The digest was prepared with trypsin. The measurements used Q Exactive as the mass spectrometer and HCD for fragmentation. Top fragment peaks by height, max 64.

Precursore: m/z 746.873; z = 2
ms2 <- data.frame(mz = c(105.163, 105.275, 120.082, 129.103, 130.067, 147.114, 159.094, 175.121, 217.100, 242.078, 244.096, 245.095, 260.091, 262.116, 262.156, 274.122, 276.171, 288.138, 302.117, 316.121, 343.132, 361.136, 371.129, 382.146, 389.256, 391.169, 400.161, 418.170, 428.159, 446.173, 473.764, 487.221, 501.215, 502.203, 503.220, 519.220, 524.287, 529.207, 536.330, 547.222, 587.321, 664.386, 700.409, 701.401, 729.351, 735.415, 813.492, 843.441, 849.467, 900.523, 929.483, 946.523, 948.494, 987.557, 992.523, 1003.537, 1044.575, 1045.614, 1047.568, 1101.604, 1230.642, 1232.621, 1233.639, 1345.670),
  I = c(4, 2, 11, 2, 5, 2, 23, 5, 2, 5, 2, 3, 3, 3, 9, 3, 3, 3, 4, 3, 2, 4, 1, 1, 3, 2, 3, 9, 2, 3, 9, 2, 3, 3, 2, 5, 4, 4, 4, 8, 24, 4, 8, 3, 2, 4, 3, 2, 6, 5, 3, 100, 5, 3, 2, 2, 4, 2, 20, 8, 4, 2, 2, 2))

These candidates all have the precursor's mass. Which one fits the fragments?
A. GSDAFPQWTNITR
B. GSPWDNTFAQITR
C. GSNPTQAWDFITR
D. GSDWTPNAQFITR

D
The b and y ions that match come to 5 for A, 4 for B, 4 for C and 13 for D.

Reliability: 99%
Fragment matches:
120.082 F immonium
159.094 W immonium
175.121 y1
242.078 b3-H2O
260.091 b3
274.122 int(DW-CO)
276.171 y2
288.138 int(WT)
302.117 int(DW)
389.256 y3
428.159 b4-H2O
446.173 b4
473.764 y8++
524.287 y9++
529.207 b5-H2O
536.330 y4
547.222 b5
664.386 y5
849.467 y7
946.523 y8
1047.568 y9